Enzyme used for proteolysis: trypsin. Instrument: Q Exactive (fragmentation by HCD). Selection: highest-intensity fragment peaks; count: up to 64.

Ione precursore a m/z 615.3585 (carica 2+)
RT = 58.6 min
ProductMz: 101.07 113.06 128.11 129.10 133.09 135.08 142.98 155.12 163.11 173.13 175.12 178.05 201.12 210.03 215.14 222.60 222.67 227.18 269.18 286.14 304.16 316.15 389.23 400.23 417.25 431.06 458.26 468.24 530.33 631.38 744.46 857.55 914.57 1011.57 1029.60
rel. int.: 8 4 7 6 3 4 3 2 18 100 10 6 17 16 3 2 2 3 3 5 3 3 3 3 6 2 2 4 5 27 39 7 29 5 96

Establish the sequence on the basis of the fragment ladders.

Since the precursor at m/z 615.3585 has charge 2+, its neutral mass is 1228.702 Da.

Stepping through the y ions from the C-terminus, beginning from water plus a proton (19.018):
y1 175.12: +156.10 = R
y2 304.16: +129.04 = E
y3 417.25: +113.09 = L/I
y4 530.33: +113.08 = L/I
y5 631.38: +101.05 = T
y6 744.46: +113.08 = L/I
y7 857.55: +113.09 = L/I
y8 914.57: +57.02 = G
y9 1029.60: +115.03 = D
How far from the last y ion to MH+? 200.11 = a mass that would fit L/I + S, or T + V

Beginning at a proton (1.007), read the b ions from the N-terminus:
b2 201.12: +200.11 = a mass that would fit L/I + S, or T + V
b3 316.15: +115.03 = D

Putting the steps together: <gap 200.11>DGLLTLLER. This is not a full sequence. L = Leu or Ile.

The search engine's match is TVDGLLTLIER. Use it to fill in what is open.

TV accounts for the 200.11 gap (calc. 200.116).
Total: 1228.703 Da calculated, 1228.702 Da from the precursor.

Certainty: 0.99
Fragment annotation: 173.13 a2 | 1029.60 y9 | 744.46 y6 | 914.57 y8 | 631.38 y5 | 201.12 b2 | 175.12 y1 | 857.55 y7 | 417.25 y3 | 286.14 internal DGL | 530.33 y4 | 468.24 b5-H2O | 316.15 b3 | 215.14 internal LT | 304.16 y2 | 227.18 internal LL